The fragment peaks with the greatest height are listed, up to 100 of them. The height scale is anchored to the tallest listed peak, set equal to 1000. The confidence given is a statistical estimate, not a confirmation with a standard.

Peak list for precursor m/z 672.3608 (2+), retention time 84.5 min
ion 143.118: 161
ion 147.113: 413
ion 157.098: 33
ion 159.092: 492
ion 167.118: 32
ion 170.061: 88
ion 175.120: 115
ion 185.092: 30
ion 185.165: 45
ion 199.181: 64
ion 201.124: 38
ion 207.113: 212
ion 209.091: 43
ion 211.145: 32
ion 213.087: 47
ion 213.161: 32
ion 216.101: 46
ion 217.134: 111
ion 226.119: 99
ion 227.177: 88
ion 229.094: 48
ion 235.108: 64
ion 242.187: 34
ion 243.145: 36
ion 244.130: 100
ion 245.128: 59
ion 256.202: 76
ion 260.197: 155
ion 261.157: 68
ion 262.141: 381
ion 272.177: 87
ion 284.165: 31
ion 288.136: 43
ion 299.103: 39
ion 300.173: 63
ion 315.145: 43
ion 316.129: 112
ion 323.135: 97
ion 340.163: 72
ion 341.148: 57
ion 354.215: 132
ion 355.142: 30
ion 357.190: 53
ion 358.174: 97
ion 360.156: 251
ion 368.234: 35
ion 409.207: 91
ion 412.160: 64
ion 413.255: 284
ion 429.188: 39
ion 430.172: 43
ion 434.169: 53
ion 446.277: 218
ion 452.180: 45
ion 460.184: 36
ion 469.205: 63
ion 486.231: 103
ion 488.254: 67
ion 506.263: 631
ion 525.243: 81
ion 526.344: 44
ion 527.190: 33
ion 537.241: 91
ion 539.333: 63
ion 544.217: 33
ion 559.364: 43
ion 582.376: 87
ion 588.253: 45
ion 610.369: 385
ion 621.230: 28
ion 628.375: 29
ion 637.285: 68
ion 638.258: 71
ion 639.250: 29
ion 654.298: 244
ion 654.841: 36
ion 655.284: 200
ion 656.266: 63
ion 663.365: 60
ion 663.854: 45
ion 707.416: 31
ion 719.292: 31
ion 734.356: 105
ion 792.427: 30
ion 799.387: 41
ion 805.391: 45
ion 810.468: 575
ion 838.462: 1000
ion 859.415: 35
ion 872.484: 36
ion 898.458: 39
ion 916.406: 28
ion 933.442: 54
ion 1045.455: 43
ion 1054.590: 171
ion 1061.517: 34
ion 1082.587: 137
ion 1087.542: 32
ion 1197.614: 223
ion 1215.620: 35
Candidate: [Acetyl]-RVLGAAPMPFDK (moderate)
Neutral mass: 1342.707 Da
Peaks accounted for: 147.113: y1, 262.141: y2, 409.207: y3, 506.263: y4, 734.356: y6, 805.391: y7, 539.333: b5, 610.369: b6, 707.416: b7, 354.215: b7++, 838.462: b8, 1082.587: b10, 1197.614: b11, 244.130: y2-H2O, 488.254: y4-H2O, 582.376: a6, 810.468: a8, 1054.590: a10, 663.854: prec-NH3++, 360.156: internal PFD, 588.253: internal PMPFD

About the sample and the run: Taxonomy: Bombyx mori. The sample: material: whole animal; time: pupa, day 3 post-pupation; stage: pupa. Enzyme: trypsin. Data were collected with HCD fragmentation on Orbitrap Exploris 480.